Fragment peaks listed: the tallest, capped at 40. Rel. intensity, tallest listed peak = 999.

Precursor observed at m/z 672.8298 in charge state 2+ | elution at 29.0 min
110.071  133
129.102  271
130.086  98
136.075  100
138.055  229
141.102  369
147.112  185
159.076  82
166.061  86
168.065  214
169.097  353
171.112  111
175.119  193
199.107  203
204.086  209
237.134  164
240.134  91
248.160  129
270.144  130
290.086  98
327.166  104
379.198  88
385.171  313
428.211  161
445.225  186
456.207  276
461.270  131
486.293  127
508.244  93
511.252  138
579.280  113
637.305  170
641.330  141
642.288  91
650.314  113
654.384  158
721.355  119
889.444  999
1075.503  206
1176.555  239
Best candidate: APTGEPAAAAEMTK [99%]
PTMs: none
Formula: C56H93N15O21S
Error: +4.4 ppm
Share of listed intensity explained: 72%
Bonds covered: 12 of 13
Measured neutral mass: 1343.645 Da
Peak assignments:
y1	147.112
y2	248.160
y3	379.198
y4	508.244
y5	579.280
y6	650.314
y7	721.355
y9	889.444
y9++	445.225
y11	1075.503
y12	1176.555
y13++	637.305
b2	169.097
b3	270.144
b4	327.166
b5	456.207
y1-H2O	129.102
y1-NH3	130.086
a2	141.102
a5	428.211
int. TG	159.076
int. PT-CO	171.112
int. PT	199.107
int. PAA	240.134
int. PTGE	385.171
int. PAAAAE	511.252

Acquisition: The protease here was trypsin. Measurements were performed with Q Exactive HF as the instrument.